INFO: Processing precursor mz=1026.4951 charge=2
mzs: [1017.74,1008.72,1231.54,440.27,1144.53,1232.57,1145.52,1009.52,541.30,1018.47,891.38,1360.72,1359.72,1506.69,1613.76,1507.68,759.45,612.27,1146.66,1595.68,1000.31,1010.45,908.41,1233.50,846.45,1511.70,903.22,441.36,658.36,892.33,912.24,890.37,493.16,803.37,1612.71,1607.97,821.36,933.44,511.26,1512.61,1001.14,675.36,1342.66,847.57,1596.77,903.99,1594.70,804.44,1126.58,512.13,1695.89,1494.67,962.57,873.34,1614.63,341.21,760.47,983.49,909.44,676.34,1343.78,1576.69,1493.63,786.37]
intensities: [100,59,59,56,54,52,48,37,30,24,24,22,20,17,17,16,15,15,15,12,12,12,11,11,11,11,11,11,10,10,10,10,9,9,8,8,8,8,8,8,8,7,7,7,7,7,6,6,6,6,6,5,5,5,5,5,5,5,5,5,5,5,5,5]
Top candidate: QTQSTFQSPNSSFATPAPR
Match confidence: 0.98
Modifications: none; Formula: C88H134N26O31; Error: +2.3 ppm; Measured neutral mass: 2050.976 Da
Explained peaks:
mz,ion
341.21,b(3)-NH3
440.27,y(4)
441.36,y(4) 13C
541.30,y(5)
612.27,y(6)
675.36,b(6)-H2O
759.45,y(7)
760.47,y(7) 13C
803.37,b(7)-H2O
821.36,b(7)
846.45,y(8)
847.57,y(8) 13C
890.37,b(8)-H2O
891.38,b(8)-NH3
892.33,b(8)-NH3 13C
908.41,b(8)
909.44,b(8) 13C
912.24,y(17) 2+
933.44,y(9)
962.57,y(18) 2+
1017.74,p-H2O 2+
1018.47,p-NH3 2+
1126.58,y(11)-H2O
1144.53,y(11)
1145.52,y(11) 13C
1231.54,y(12)
1232.57,y(12) 13C
1342.66,y(13)-NH3
1343.78,y(13)-NH3 13C
1359.72,y(13)
1360.72,y(13) 13C
1493.63,b(14)-H2O
1494.67,b(14)-NH3
1506.69,y(14)
1507.68,y(14) 13C
1511.70,b(14)
1512.61,b(14) 13C
1594.70,b(15)-H2O
1595.68,b(15)-NH3
1596.77,b(15)-NH3 13C
1607.97,y(15)
1612.71,b(15)

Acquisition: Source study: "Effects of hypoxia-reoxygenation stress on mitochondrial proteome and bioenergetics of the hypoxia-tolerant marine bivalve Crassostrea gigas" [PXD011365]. Sample from Magallana gigas. Proteolysis: trypsin. The fragment scans are low resolution (about ±0.5 m/z).